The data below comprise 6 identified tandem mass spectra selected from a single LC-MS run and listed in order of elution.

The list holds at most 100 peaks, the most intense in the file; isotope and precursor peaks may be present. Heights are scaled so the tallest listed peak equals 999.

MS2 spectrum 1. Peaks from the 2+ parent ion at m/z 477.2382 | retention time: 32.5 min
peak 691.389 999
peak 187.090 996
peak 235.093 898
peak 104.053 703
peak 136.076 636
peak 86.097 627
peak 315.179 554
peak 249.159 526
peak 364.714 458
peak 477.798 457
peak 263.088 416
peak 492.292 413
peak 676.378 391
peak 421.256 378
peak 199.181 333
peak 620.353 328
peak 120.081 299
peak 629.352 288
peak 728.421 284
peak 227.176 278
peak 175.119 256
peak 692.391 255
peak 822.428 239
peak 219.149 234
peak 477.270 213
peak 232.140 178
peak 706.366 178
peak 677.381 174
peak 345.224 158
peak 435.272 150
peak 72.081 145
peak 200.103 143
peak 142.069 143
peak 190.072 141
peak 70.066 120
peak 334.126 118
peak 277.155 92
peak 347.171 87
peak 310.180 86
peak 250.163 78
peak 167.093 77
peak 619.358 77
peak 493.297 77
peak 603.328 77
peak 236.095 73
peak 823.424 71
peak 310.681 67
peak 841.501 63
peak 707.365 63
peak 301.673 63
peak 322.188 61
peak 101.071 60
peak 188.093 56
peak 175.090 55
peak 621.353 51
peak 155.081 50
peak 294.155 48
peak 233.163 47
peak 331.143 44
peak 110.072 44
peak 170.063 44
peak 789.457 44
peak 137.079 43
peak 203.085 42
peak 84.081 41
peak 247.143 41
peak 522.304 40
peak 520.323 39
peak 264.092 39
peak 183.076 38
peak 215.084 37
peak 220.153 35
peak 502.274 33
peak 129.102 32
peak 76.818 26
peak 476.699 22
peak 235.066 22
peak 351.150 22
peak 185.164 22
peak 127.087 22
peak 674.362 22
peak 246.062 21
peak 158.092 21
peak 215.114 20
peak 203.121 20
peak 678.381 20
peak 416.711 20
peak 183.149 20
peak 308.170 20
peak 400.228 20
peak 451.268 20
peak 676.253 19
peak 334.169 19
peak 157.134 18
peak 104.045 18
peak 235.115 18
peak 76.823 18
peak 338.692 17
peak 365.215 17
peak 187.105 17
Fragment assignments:
- y_1, 175.119
- y_2, 232.140
- y_3, 345.224
- y_4, 492.292
- y_5, 620.353
- y_6, 691.389
- y_7, 822.428
- b_2, 263.088
- b_3, 334.126
- y_1-NH3, 158.092
- y_2-NH3, 215.114
- y_5-NH3, 603.328
- y_6-NH3, 674.362
- a_2, 235.093
- internal-MA-CO, 175.090
- internal-AQ, 200.103
- internal-MA, 203.085
- internal-MAQ, 331.143
- internal-AQF, 347.171
- imm. L/I, 86.097
- imm. Q, 101.071
- imm. M, 104.053
- imm. F, 120.081
- a_2 iso1, 236.095
- b_2 iso1, 264.092
- y_4 iso1, 493.297
- y_5 iso1, 621.353
- y_6 iso1, 692.391
- y_7 iso1, 823.424
Proposed peptide: MMAQFIGR, probability 99%
Probable second peptide in the scan: YLGPAYLR, 2+, precursor 476.77. Ions: b_2 277.155, y_3 451.268, y_4 522.304, y_5 619.358, y_6 676.378, y_7 789.457

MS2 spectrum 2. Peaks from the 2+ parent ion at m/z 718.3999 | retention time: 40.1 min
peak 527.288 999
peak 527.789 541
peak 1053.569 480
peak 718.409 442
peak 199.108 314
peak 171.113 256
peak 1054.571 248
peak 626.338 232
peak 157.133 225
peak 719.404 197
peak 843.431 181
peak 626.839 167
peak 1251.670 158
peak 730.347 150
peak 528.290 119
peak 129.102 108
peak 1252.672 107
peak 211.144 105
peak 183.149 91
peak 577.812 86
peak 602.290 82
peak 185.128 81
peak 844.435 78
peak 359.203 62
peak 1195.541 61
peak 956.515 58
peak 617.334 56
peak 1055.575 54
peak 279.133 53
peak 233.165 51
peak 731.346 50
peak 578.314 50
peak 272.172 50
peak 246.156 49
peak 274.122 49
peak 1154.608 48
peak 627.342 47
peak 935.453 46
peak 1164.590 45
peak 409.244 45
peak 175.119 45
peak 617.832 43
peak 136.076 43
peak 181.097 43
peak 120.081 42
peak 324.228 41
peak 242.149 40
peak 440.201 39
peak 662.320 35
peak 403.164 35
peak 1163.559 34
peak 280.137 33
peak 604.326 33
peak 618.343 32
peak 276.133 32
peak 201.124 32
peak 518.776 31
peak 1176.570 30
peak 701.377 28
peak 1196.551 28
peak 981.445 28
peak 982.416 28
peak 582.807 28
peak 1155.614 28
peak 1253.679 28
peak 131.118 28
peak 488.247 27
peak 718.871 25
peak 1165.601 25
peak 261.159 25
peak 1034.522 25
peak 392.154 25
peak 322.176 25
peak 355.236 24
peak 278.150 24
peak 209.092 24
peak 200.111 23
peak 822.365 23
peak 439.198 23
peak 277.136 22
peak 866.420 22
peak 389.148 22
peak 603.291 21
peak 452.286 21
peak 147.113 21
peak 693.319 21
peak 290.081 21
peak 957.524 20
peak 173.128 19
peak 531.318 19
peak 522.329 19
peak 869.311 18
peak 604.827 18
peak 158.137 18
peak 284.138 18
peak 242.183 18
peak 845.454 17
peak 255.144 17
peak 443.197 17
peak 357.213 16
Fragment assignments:
- y_1, 175.119
- y_2, 272.172
- y_3, 359.203
- y_4, 488.247
- y_5, 602.290
- y_6, 730.347
- y_7, 843.431
- y_8, 956.515
- y_9, 1053.569
- y_9 2+, 527.288
- y_10, 1154.608
- y_10 2+, 577.812
- y_11, 1251.670
- y_11 2+, 626.338
- b_2, 185.128
- y_2-NH3, 255.144
- y_9-NH3 2+, 518.776
- y_11-H2O 2+, 617.334
- a_2, 157.133
- internal-PT-CO, 171.113
- internal-PT-H2O, 181.097
- internal-IP-CO, 183.149
- internal-PT, 199.108
- internal-IP, 211.144
- internal-LQ, 242.149
- internal-PLL, 324.228
- internal-LLQ, 355.236
- internal-IPTP, 409.244
- internal-PLLQ, 452.286
- internal-PTPLL, 522.329
- a_2 iso1, 158.137
- internal-PT iso1, 200.111
- y_9 2+ iso1, 527.789
- y_9 2+ iso2, 528.290
- y_10 2+ iso1, 578.314
- y_5 iso1, 603.291
- y_11-H2O 2+ iso1, 617.832
- y_11 2+ iso1, 626.839
- y_11 2+ iso2, 627.342
- y_6 iso1, 731.346
- y_7 iso1, 844.435
- y_8 iso1, 957.524
- y_9 iso1, 1054.571
- y_9 iso2, 1055.575
- y_10 iso1, 1155.614
- y_11 iso1, 1252.672
- y_11 iso2, 1253.679
Proposed peptide: AIPTPLLQNESPR, probability 99%
Probable second peptide in the scan: IC(+57.02)EVLEC(+57.02)ASDLK, 2+, precursor 718.84. Ions: y_1 147.113, b_2 274.122, b_3 403.164, y_6 693.319, y_7 822.365, y_8 935.453, y_9 1034.522, y_10 1163.559

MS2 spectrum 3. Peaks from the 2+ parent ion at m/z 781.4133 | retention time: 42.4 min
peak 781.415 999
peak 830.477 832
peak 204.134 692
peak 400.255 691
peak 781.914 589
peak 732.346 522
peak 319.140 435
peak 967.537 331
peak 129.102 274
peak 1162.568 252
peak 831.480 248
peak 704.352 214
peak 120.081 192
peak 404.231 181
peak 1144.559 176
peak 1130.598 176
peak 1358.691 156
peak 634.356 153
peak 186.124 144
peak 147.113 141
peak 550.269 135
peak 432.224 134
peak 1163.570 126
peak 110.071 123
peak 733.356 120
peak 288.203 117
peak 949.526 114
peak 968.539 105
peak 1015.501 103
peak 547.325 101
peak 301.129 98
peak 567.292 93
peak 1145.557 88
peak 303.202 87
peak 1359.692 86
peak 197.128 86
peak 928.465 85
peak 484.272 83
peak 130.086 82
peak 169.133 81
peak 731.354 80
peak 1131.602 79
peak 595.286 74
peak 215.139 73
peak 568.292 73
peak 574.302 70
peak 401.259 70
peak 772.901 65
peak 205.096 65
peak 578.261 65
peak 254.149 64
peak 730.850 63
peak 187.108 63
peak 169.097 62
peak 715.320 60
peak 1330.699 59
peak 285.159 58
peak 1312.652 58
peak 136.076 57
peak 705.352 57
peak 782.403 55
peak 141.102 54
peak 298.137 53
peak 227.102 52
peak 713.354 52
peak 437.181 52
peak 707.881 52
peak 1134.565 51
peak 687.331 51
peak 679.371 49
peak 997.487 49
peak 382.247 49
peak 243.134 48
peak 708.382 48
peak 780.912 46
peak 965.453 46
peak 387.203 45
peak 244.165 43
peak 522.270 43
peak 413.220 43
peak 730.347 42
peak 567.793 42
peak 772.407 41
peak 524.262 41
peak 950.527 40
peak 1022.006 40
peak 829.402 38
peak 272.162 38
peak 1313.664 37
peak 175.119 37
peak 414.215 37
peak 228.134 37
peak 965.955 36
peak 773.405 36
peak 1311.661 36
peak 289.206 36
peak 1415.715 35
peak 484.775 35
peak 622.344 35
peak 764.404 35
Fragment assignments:
- y_1, 147.113
- y_2, 204.134
- y_3, 303.202
- y_4, 400.255
- y_5, 547.325
- y_6, 634.356
- y_8, 830.477
- y_9, 967.537
- y_9 2+, 484.272
- y_10, 1130.598
- y_11 2+, 622.344
- y_12 2+, 679.371
- y_13 2+, 707.881
- b_2, 205.096
- b_3, 319.140
- b_4, 432.224
- b_5, 595.286
- b_6, 732.346
- b_7, 829.402
- b_8, 928.465
- b_9, 1015.501
- b_10, 1162.568
- b_12, 1358.691
- b_13, 1415.715
- y_1-H2O, 129.102
- y_1-NH3, 130.086
- y_2-H2O, 186.124
- y_2-NH3, 187.108
- y_4-H2O, 382.247
- y_9-H2O, 949.526
- b_3-H2O, 301.129
- b_4-H2O, 414.215
- b_5-NH3, 578.261
- b_6-NH3, 715.320
- b_9-H2O, 997.487
- b_10-H2O, 1144.559
- a_4, 404.231
- a_5, 567.292
- a_6, 704.352
- a_12, 1330.699
- parent-H2O 2+, 772.407
- parent-NH3 2+, 772.901
- parent 2+, 781.415
- internal-PV-CO, 169.133
- internal-PV, 197.128
- internal-NL, 228.134
- internal-PVG, 254.149
- imm. H, 110.071
- imm. F, 120.081
- imm. Y, 136.076
- y_4 iso1, 401.259
- y_9 2+ iso1, 484.775
- a_6 iso1, 705.352
- y_13 2+ iso1, 708.382
- b_6 iso1, 733.356
- parent-NH3 2+ iso1, 773.405
- parent 2+ iso1, 781.914
- y_8 iso1, 831.480
- y_9-H2O iso1, 950.527
- y_9 iso1, 968.539
- y_10 iso1, 1131.602
- b_10-H2O iso1, 1145.557
- b_10 iso1, 1163.570
- b_12 iso1, 1359.692
Proposed peptide: FGNLYHPVSFPVGK, probability 99%

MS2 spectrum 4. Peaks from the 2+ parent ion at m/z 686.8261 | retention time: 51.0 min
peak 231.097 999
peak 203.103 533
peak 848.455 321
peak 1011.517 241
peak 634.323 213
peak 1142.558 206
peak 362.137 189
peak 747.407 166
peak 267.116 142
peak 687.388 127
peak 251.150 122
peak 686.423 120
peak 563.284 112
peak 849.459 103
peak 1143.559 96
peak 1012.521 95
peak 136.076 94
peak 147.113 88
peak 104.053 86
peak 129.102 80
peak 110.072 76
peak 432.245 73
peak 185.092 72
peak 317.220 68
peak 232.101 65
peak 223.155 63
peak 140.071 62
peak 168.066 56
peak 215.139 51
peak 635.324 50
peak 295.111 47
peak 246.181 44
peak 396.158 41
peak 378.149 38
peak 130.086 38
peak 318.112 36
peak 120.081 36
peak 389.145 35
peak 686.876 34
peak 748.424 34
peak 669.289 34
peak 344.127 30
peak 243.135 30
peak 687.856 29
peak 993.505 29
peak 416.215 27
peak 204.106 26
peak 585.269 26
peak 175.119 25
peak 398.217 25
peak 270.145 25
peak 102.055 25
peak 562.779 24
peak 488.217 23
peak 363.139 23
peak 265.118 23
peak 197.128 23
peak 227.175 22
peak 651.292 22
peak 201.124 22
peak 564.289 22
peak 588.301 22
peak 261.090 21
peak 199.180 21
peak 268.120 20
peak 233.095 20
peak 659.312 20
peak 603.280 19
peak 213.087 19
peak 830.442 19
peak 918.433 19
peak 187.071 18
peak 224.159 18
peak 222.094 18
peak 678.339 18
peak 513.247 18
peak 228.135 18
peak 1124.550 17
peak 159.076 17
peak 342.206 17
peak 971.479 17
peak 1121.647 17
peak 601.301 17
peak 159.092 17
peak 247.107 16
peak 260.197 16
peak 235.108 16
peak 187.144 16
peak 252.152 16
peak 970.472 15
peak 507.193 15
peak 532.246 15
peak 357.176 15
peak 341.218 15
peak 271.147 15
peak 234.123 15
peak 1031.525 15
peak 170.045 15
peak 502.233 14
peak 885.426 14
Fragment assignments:
- y_1, 147.113
- y_2, 246.181
- y_3, 317.220
- y_4, 432.245
- y_5, 563.284
- y_6, 634.323
- y_7, 747.407
- y_8, 848.455
- y_9, 1011.517
- y_10, 1142.558
- b_2, 231.097
- b_3, 362.137
- y_1-H2O, 129.102
- y_1-NH3, 130.086
- y_8-H2O, 830.442
- y_8-NH3 2+, 416.215
- y_9-H2O, 993.505
- y_10-H2O, 1124.550
- y_10-H2O 2+, 562.779
- b_2-H2O, 213.087
- b_3-H2O, 344.127
- b_4-H2O, 507.193
- a_2, 203.103
- internal-DA-CO, 159.076
- internal-DA, 187.071
- internal-TL-CO, 187.144
- internal-TL-H2O, 197.128
- internal-TL, 215.139
- internal-EM-CO, 233.095
- internal-YT-H2O, 247.107
- internal-EM, 261.090
- internal-YT, 265.118
- internal-MY-CO, 267.116
- internal-MY, 295.111
- internal-AMD, 318.112
- internal-MYT-H2O, 378.149
- internal-MYT, 396.158
- imm. E, 102.055
- imm. M, 104.053
- imm. Y, 136.076
- a_2 iso1, 204.106
- b_2 iso1, 232.101
- internal-MY-CO iso1, 268.120
- b_3 iso1, 363.139
- y_5 iso1, 564.289
- y_6 iso1, 635.324
- y_8 iso1, 849.459
- y_9 iso1, 1012.521
- y_10 iso1, 1143.559
Proposed peptide: TEMYTLAMDAVK, probability 99%

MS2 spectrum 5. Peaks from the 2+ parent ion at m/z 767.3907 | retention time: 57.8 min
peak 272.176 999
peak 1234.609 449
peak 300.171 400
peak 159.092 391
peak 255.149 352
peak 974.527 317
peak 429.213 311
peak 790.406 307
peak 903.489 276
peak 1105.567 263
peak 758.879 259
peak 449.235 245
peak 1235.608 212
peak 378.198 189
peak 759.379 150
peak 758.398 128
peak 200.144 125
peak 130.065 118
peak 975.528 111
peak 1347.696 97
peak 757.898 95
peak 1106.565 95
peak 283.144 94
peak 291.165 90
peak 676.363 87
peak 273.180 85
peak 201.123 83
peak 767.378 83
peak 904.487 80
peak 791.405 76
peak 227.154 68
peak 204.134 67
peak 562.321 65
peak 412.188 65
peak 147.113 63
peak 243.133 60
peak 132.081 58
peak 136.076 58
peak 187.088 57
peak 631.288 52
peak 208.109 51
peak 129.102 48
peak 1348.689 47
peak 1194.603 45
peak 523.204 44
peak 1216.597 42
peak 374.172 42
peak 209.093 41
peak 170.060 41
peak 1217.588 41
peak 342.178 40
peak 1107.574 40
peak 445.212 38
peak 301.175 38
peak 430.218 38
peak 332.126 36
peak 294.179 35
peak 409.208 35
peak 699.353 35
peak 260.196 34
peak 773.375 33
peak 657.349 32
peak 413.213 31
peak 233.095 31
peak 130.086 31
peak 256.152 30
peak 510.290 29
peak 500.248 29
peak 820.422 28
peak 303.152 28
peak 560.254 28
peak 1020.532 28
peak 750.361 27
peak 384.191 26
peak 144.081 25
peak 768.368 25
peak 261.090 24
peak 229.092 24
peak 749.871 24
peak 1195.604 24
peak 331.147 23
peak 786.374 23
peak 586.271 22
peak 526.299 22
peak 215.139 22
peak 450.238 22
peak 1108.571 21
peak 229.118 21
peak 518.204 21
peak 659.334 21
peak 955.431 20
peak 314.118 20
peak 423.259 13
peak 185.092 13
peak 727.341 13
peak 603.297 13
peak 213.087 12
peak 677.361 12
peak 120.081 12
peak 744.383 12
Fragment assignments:
- y_1, 147.113
- y_2, 204.134
- y_3, 291.165
- y_4, 378.198
- y_5, 449.235
- y_6, 562.321
- y_7, 676.363
- y_8, 790.406
- y_9, 903.489
- y_10, 974.527
- y_11, 1105.567
- y_12, 1234.609
- y_13, 1347.696
- b_2, 300.171
- b_3, 429.213
- b_4, 560.254
- b_5, 631.288
- y_1-H2O, 129.102
- y_1-NH3, 130.086
- y_7-NH3, 659.334
- y_8-NH3, 773.375
- y_12-H2O, 1216.597
- b_8-NH3, 955.431
- a_2, 272.176
- a_5, 603.297
- parent-NH3 2+, 758.879
- internal-LE-CO, 215.139
- internal-NN, 229.092
- internal-EM-CO, 233.095
- internal-LE, 243.133
- internal-EM, 261.090
- internal-EMA-H2O, 314.118
- internal-EMA, 332.126
- internal-INN, 342.178
- internal-LEM, 374.172
- internal-AINN, 413.213
- internal-LEMA, 445.212
- imm. W, 159.092
- a_2 iso1, 273.180
- b_2 iso1, 301.175
- b_3 iso1, 430.218
- y_5 iso1, 450.238
- y_7 iso1, 677.361
- parent-NH3 2+ iso1, 759.379
- y_8 iso1, 791.405
- y_9 iso1, 904.487
- y_10 iso1, 975.528
- y_11 iso1, 1106.565
- y_12 iso1, 1235.608
- y_13 iso1, 1348.689
Proposed peptide: WLEMAINNIASSGK, probability 99%
Probable second peptide in the scan: QPISSSLYFSYLK, 2+, precursor 766.90. Ions: y_2 260.196, y_3 423.259, y_4 510.290, y_6 820.422, y_9 1107.574, y_10 1194.603

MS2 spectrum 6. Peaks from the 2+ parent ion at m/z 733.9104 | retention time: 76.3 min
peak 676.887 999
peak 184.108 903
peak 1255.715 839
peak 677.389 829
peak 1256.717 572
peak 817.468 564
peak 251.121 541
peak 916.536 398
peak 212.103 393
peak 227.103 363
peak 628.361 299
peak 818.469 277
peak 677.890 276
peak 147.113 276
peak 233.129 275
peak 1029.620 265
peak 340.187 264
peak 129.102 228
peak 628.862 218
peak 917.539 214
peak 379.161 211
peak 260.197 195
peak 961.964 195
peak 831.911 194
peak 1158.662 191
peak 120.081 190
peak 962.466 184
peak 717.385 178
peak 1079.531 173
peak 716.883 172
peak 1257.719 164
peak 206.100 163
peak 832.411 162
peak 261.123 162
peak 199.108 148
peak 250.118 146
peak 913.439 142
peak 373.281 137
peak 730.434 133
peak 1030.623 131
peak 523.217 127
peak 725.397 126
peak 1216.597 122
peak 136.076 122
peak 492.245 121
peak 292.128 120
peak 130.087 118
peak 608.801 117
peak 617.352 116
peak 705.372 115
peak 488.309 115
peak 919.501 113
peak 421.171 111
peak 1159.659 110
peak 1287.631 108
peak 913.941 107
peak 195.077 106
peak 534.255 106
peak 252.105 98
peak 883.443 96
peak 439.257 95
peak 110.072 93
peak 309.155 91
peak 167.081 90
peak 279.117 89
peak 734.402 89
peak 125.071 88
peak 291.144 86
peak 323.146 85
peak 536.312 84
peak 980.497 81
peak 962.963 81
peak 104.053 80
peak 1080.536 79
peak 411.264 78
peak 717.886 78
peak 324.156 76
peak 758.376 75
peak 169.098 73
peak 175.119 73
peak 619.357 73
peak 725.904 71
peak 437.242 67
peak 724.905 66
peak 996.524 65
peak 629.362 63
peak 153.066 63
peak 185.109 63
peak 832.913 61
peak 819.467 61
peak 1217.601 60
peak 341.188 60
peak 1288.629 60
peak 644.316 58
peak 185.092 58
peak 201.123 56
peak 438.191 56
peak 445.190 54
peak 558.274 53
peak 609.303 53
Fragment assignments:
- y_1, 147.113
- y_2, 260.197
- y_3, 373.281
- y_4, 488.309
- y_5, 617.352
- y_6, 730.434
- y_7, 817.468
- y_8, 916.536
- y_9, 1029.620
- y_10, 1158.662
- y_11, 1255.715
- y_11 2+, 628.361
- y_12 2+, 676.887
- b_2, 212.103
- b_3, 309.155
- y_1-H2O, 129.102
- y_1-NH3, 130.087
- y_11-H2O 2+, 619.357
- b_2-NH3, 195.077
- b_3-H2O, 291.144
- b_3-NH3, 292.128
- b_4-NH3, 421.171
- b_5-NH3, 534.255
- a_2, 184.108
- parent-H2O 2+, 724.905
- parent-NH3 2+, 725.397
- internal-PE-CO, 199.108
- internal-SL, 201.123
- internal-PE, 227.103
- internal-PPE, 324.156
- internal-PEL, 340.187
- internal-PPEL, 437.242
- internal-PELV, 439.257
- internal-SLED, 445.190
- internal-PPELV, 536.312
- a_2 iso1, 185.109
- internal-PEL iso1, 341.188
- y_11 2+ iso1, 628.862
- y_11 2+ iso2, 629.362
- y_12 2+ iso1, 677.389
- y_12 2+ iso2, 677.890
- parent-NH3 2+ iso1, 725.904
- y_7 iso1, 818.469
- y_7 iso2, 819.467
- y_8 iso1, 917.539
- y_9 iso1, 1030.623
- y_10 iso1, 1159.659
- y_11 iso1, 1256.717
- y_11 iso2, 1257.719
Proposed peptide: NPPELVSLEDLLK, probability 99%

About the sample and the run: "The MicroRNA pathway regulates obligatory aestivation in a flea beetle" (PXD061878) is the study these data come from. Sample: Psylliodes chrysocephalus. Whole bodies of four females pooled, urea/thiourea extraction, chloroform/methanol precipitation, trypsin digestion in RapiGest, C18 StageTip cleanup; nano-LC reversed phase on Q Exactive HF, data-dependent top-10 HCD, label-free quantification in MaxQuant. Sample details: material: whole body, adult females (pool of 4). The protease here was trypsin. For these spectra the fragmentation method was HCD.